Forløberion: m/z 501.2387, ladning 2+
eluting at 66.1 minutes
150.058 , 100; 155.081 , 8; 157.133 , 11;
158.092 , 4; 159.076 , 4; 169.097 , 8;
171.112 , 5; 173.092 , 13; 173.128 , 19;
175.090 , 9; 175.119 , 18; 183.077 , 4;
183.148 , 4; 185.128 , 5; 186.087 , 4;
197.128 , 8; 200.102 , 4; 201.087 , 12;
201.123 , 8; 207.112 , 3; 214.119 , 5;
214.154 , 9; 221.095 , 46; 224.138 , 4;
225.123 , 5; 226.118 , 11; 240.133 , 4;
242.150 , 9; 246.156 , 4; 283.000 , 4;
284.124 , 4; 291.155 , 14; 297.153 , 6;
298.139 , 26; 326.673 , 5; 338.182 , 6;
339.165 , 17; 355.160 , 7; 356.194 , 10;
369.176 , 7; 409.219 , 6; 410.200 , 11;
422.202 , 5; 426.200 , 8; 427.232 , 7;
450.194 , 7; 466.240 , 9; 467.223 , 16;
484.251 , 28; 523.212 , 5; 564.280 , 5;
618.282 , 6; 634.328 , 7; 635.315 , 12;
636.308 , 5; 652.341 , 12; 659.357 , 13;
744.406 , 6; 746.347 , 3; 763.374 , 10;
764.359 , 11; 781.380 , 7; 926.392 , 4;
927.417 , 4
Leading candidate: QLNAGPAEAM (99%)
Modified residues: none
Molecular formula: C41H68N12O15S
Theoretical neutral mass: 1000.4648 Da
Share of listed intensity explained: 69%
Backbone bonds with an ion: 7 of 9
Organism: Ruegeria pomeroyi
Precursor neutral mass: 1000.463 Da
Ion assignments:
- y1, 150.058
- y2, 221.095
- b2, 242.150
- b3, 356.194
- b4, 427.232
- b5, 484.251
- b7, 652.341
- b8, 781.380
- b2-H2O, 224.138
- b2-NH3, 225.123
- b3-H2O, 338.182
- b3-NH3, 339.165
- b4-H2O, 409.219
- b4-NH3, 410.200
- b5-H2O, 466.240
- b5-NH3, 467.223
- b6-NH3, 564.280
- b7-H2O, 634.328
- b7-NH3, 635.315
- b8-H2O, 763.374
- b8-NH3, 764.359
- a2, 214.154
- internal GP, 155.081
- internal NA-CO, 158.092
- internal PA, 169.097
- internal AE-CO, 173.092
- internal AE-H2O, 183.077
- internal NA, 186.087
- internal AE, 201.087
- internal AGP, 226.118
- internal AGPA, 297.153
- internal PAE, 298.139
- internal GPAE, 355.160
- internal PAEA, 369.176

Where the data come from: The study's record names Alteromonas macleodii and Ruegeria pomeroyi DSS-3. The digestion used trypsin. For these measurements the instrument was Orbitrap Fusion.